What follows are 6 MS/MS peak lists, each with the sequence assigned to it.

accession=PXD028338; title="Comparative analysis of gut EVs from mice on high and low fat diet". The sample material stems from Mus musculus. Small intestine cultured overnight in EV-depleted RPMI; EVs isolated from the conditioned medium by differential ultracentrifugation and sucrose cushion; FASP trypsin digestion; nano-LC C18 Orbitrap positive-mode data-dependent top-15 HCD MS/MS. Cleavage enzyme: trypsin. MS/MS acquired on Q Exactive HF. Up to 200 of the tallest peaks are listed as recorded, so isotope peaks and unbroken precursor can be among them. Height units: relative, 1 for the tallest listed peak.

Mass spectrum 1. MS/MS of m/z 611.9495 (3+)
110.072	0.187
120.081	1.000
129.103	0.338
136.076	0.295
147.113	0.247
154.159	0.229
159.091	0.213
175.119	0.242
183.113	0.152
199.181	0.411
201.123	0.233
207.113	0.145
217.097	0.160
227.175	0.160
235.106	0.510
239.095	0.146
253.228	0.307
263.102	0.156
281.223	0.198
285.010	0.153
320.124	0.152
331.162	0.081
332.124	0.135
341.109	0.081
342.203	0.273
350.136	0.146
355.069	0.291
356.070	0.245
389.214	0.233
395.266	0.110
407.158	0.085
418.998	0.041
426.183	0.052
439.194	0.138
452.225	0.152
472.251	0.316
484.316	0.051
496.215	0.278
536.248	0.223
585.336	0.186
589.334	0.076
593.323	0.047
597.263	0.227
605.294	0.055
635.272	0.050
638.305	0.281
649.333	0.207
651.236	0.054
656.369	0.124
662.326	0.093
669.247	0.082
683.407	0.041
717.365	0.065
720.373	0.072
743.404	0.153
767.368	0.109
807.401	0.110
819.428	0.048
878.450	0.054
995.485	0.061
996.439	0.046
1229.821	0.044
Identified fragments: imm(F) (120.081), y(1)-H2O (129.103), y(1) (147.113), y(2)-NH3 (201.123), a(2) (235.106), b(2) (263.102), internal FGD (320.124), b(3)-H2O (332.124), b(3) (350.136), y(4) (389.214), internal DSFG (407.158), y(5)-CH4SO (472.251), y(5) (536.248), y(6)-CH4SO (585.336), y(6) (649.333), b(6)-H2O (651.236), y(7)-CH4SO (656.369), b(6) (669.247), y(7) (720.373), y(8)-CH4SO (743.404), y(8) (807.401)
Candidates:
1. FDSFGDLSSASAIM[+15.9949]GNAK [firm, 99%]
Modifications: oxidation on M14
Theoretical neutral mass: 1832.8251 Da
Share of listed intensity explained: 44%
Cleavage: one end was not made by the enzyme

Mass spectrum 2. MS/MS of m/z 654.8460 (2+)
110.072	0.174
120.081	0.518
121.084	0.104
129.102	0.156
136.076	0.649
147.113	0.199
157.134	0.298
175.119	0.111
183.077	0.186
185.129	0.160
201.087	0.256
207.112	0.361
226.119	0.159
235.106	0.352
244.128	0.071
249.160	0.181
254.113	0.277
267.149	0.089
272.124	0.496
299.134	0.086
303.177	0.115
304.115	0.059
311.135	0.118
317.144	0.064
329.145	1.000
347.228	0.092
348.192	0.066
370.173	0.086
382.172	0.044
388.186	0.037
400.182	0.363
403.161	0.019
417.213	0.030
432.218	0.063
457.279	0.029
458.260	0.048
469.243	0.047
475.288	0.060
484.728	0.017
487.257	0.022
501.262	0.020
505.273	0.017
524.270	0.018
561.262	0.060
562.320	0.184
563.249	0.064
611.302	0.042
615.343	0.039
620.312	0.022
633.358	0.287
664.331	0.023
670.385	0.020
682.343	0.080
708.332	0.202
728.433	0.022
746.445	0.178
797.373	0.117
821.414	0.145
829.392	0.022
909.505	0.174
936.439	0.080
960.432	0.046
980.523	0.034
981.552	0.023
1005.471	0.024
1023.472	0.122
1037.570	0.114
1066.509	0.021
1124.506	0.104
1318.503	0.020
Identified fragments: y(1)-H2O (129.102), imm(Y) (136.076), y(1) (147.113), internal IA-CO (157.134), b(2)-H2O (183.077), internal IA (185.129), b(2) (201.087), internal AY-CO (207.112), internal AY (235.106), a(3) (244.128), b(3)-H2O (254.113), b(3) (272.124), internal SQT-H2O (299.134), b(4)-H2O (311.135), internal SQT (317.144), b(4) (329.145), y(3) (347.228), internal AYI (348.192), b(5)-H2O (382.172), internal ASQT (388.186), b(5) (400.182), y(4)-H2O (457.279), y(4)-NH3 (458.260), y(4) (475.288), y(5) (562.320), b(6) (563.249), y(6)-H2O (615.343), y(6) (633.358), y(7)-H2O (728.433), y(7) (746.445), y(8) (909.505), y(10) (1037.570)
Candidates:
1. [+27.9949]-ATAGAYIASQTVK [good, 90%]
Modifications: formylation on the N-terminus
Theoretical neutral mass: 1307.6721 Da
Share of listed intensity explained: 68%
Species: Mus musculus

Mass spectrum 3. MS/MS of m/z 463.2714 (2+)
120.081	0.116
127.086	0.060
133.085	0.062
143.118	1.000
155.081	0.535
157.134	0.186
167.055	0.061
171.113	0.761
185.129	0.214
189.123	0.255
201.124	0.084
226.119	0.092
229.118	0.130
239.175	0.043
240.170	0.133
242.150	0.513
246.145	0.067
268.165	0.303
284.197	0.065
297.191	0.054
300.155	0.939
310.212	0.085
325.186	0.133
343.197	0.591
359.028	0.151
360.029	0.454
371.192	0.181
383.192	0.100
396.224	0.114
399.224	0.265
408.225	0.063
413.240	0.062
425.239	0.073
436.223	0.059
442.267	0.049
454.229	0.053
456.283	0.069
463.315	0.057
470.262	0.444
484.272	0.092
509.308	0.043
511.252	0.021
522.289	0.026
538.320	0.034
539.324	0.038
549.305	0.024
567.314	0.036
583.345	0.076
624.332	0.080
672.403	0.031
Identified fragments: internal PG-CO (127.086), a(2) (143.118), internal PG (155.081), internal AI-CO (157.134), b(2) (171.113), internal AI (185.129), y(2) (189.123), internal ID-CO (201.124), internal ID (229.118), b(3) (242.150), y(3) (246.145), internal LPG (268.165), internal VAI (284.197), internal AID (300.155), y(4)-H2O (325.186), y(4) (343.197), internal DLPG (383.192), internal VAID (399.224), internal AIDL (413.240), a(5) (442.267), y(5) (456.283), b(5) (470.262), b(6) (583.345)
Candidates:
1. AVAIDLPGLG [firm, 99%]
Modifications: none
Theoretical neutral mass: 924.5280 Da
Share of listed intensity explained: 75%
Species: Mus musculus
Cleavage: one end was not made by the enzyme

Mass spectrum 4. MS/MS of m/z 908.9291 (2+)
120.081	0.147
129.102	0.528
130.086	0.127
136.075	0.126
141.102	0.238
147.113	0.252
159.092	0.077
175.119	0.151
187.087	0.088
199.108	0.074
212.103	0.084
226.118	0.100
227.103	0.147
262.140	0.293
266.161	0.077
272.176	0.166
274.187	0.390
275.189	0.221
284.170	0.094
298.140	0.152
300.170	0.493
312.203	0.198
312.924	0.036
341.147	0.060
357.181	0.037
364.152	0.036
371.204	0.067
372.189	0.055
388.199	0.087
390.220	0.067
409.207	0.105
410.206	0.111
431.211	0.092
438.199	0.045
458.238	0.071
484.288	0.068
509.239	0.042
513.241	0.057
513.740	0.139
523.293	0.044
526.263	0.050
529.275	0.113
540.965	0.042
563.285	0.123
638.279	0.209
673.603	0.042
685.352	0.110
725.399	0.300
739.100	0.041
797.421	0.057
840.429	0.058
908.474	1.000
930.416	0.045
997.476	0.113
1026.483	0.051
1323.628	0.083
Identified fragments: y(1)-H2O (129.102), y(1)-NH3 (130.086), y(1) (147.113), imm(W) (159.092), y(2)-H2O (266.161), a(2) (272.176), y(2) (284.170), b(2) (300.170), internal QDP (341.147), y(3) (371.204), b(3) (431.211), y(4) (458.238), y(5) (529.275), y(7) (725.399), y(8) (840.429)
Candidates:
1. LWMAAM[+15.9949]QQDPVASSHK as its M+1 isotope [firm, 98%]
Modifications: oxidation on M6
Theoretical neutral mass: 1814.8444 Da
Share of listed intensity explained: 33%
Species: Mus musculus

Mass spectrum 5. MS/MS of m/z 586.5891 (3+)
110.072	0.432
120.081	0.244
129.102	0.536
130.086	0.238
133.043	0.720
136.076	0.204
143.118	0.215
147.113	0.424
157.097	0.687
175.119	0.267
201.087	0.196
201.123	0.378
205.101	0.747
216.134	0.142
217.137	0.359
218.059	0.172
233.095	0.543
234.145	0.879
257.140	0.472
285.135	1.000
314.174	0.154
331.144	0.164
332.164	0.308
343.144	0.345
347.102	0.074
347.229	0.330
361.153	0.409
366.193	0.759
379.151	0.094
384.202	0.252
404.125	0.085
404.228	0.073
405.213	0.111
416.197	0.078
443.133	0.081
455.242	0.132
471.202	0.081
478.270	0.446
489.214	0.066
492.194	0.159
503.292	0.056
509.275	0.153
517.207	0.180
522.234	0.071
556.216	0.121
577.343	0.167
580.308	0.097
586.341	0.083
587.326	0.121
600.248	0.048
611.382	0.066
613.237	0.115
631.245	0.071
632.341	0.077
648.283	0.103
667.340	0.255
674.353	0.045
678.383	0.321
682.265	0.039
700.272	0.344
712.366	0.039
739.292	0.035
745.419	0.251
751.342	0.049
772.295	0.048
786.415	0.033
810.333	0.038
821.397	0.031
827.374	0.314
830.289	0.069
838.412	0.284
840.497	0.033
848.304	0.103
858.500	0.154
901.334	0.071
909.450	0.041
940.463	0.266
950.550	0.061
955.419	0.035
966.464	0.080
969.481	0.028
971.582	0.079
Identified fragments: y(1)-H2O (129.102), y(1)-NH3 (130.086), imm(C(cam)) (133.043), a(2) (143.118), y(1) (147.113), y(2)-H2O (216.134), y(2) (234.145), b(3) (331.144), internal TVM (332.164), internal C[+57.0215]TV-H2O (343.144), internal C[+57.0215]GE (347.102), y(3) (347.229), internal C[+57.0215]TV (361.153), internal GC[+57.0215]GE (404.125), y(4) (478.270), a(5) (489.214), internal C[+57.0215]TVM (492.194), b(5) (517.207), b(6)-H2O (556.216), y(5) (577.343), b(7)-H2O (613.237), b(7) (631.245), y(6) (678.383), y(7)-NH3 (821.397), b(9)-H2O (830.289), y(7) (838.412), b(9) (848.304), b(10)-H2O (901.334), y(8) (909.450), y(9) (966.464)
Candidates:
1. LGC[+57.0215]GEGGC[+57.0215]GAC[+57.0215]TVMISK as its M+1 isotope [firm, 99%]
Modifications: carbamidomethylation on C3, carbamidomethylation on C8 and carbamidomethylation on C11
Theoretical neutral mass: 1755.7412 Da
Share of listed intensity explained: 41%
Species: Mus musculus

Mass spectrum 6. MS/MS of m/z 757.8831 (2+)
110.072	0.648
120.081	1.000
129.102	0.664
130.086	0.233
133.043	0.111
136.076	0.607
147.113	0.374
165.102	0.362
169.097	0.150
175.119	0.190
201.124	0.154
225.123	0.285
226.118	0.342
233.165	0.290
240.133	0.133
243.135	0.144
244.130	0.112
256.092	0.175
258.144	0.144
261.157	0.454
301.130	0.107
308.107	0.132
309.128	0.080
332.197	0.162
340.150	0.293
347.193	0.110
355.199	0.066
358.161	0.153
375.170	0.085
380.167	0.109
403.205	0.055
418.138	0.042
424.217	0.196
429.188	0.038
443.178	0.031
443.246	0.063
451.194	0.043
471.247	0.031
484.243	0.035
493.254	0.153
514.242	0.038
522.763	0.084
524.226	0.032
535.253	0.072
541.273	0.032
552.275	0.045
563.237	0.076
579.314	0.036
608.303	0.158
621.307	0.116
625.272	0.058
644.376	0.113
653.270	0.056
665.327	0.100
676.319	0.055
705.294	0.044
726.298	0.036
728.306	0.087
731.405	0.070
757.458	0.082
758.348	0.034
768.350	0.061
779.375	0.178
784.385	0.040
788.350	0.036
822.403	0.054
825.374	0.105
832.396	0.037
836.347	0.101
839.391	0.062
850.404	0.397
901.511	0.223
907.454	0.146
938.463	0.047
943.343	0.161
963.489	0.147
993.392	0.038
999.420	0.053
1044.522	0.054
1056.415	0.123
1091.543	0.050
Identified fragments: imm(H) (110.072), y(1)-H2O (129.102), y(1)-NH3 (130.086), imm(Y) (136.076), y(1) (147.113), b(2)-H2O (225.123), b(2) (243.135), y(2)-NH3 (244.130), y(2) (261.157), internal HGN (309.128), b(3)-H2O (340.150), b(3) (358.161), internal HGNA (380.167), y(3) (424.217), b(4) (471.247), y(9)-NH3^2 (514.242), y(9)^2 (522.763), y(4)-NH3 (535.253), y(4) (552.275), y(10)^2 (579.314), b(5) (608.303), b(6) (665.327), b(12)-NH3^2 (676.319), b(7) (779.375), b(8)-H2O (832.396), b(8) (850.404), y(8) (907.454), b(9) (963.489), y(9) (1044.522), b(10) (1091.543)
Candidates:
1. [+27.9949]-LTDIHGNALQYNK [good, 85%]
Modifications: formylation on the N-terminus
Theoretical neutral mass: 1513.7525 Da
Share of listed intensity explained: 49%
Species: Mus musculus